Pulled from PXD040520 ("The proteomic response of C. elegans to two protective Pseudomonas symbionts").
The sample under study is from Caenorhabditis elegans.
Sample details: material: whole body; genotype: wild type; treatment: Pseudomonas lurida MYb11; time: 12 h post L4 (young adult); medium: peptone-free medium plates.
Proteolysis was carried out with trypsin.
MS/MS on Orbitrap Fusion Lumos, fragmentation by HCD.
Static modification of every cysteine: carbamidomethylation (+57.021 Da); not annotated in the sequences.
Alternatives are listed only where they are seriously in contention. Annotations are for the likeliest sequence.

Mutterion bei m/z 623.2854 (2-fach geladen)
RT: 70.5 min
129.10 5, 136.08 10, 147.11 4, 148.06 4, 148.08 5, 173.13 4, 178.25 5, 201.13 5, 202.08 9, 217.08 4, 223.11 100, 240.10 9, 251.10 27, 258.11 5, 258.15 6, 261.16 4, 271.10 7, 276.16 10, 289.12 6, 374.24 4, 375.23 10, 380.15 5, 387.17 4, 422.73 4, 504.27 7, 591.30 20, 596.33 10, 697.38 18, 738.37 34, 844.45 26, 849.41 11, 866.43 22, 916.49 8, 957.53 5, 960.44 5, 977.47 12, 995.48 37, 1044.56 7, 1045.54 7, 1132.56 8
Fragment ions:
147.11 y1+ +K
276.16 y2+ +E
375.23 y3+ +V
504.27 y4+ +E
591.30 y5+ +S
738.37 y6+ +F
866.43 y7+ +Q
995.48 y8+ +E
251.10 b2+ +SY
380.15 b3+ +E
129.10 y1-H2O+
258.15 y2-H2O+
849.41 y7-NH3+
977.47 y8-H2O+
223.11 a2+
217.08 internal SE
240.10 internal EQ-H2O
258.11 internal EQ
136.08 Imm-Y
Proposed sequence: SYEQFSEVEK
Posterior probability: 0.99
Formula: C55H80N12O21 | Calculated mass: 1244.5561 Da | Error: +0.1 ppm | Bond coverage: 8 of 9 | Species: Caenorhabditis elegans | Order not fixed by the main ion series: S1-Y2
Likely interfering peptide: SNSLFTGHNLR (2+), giving b2+ 202.08, b3+ 289.12, y5+ 596.33, y6+ 697.38, y7+ 844.45